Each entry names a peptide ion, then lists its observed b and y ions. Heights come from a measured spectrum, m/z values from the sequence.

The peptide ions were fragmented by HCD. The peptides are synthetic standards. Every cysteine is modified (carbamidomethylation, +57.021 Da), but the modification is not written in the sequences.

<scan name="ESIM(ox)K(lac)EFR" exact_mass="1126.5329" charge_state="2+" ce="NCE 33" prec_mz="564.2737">
<masses>175.119 217.082 322.187 326.177 330.166 399.694 451.230 456.236 477.201 499.752 651.346 798.381 911.466 998.498</masses>
<heights>25.1 11.5 57.2 2.3 7.0 18.5 47.8 13.7 4.5 1.0 100.0 70.8 12.4 3.6</heights>
<assignment>"y1" "b2" "y2" "y4++" "b3" "y5++" "y3" "y6++" "b4" "y7++" "y4" "y5" "y6" "y7"</assignment>
</scan>

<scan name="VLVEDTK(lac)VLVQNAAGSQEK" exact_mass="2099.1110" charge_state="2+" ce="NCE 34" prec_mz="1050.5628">
<masses>147.113 213.160 276.155 312.228 404.214 441.271 491.246 516.259 548.267 556.298 619.305 657.345 690.342 804.385 857.461 932.443 956.530 1031.512 1069.614 1144.596 1243.664 1443.780 1544.828 1659.855</masses>
<heights>9.6 100.0 9.7 15.0 11.4 11.5 22.7 15.1 52.2 8.5 41.0 8.1 26.6 36.7 21.5 35.1 8.8 62.3 4.8 68.5 46.2 11.1 6.6 7.1</heights>
<assignment>"y1" "b2" "y2" "b3" "y3" "b4" "y4" "y10++" "y5" "b5" "y6" "b6" "y7" "y8" "b7" "y9" "b8" "y10" "b9" "y11" "y12" "y13" "y14" "y15"</assignment>
</scan>

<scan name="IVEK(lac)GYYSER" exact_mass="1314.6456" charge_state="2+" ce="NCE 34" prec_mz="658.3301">
<masses>175.119 213.160 304.162 342.202 391.194 487.733 542.318 552.254 554.257 601.788 717.320 774.342 974.458 1103.500 1202.569</masses>
<heights>17.8 29.3 4.3 3.6 16.7 4.6 1.2 0.9 23.9 1.6 15.9 100.0 46.8 98.8 20.3</heights>
<assignment>"y1" "b2" "y2" "b3" "y3" "y7++" "b4" "y8++" "y4" "y9++" "y5" "y6" "y7" "y8" "y9"</assignment>
</scan>

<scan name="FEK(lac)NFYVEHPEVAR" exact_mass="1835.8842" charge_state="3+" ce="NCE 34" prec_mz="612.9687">
<masses>175.119 246.156 277.118 286.164 345.224 354.693 419.214 468.749 474.267 477.234 550.280 571.320 591.277 623.814 680.836 708.379 738.346 780.894 837.421 845.415 901.409 936.490 1099.553 1246.621 1360.664</masses>
<heights>15.0 4.7 13.6 7.8 9.3 11.9 4.3 7.5 5.0 13.4 17.6 100.0 5.0 13.3 11.2 40.4 3.1 7.0 41.8 2.8 1.2 33.3 25.0 9.7 5.7</heights>
<assignment>"y1" "y2" "b2" "y5++" "y3" "y6++" "y7++" "y8++" "y4" "b3" "y9++" "y5" "b4" "y10++" "y11++" "y6" "b5" "y12++" "y7" "y13++" "b6" "y8" "y9" "y10" "y11"</assignment>
</scan>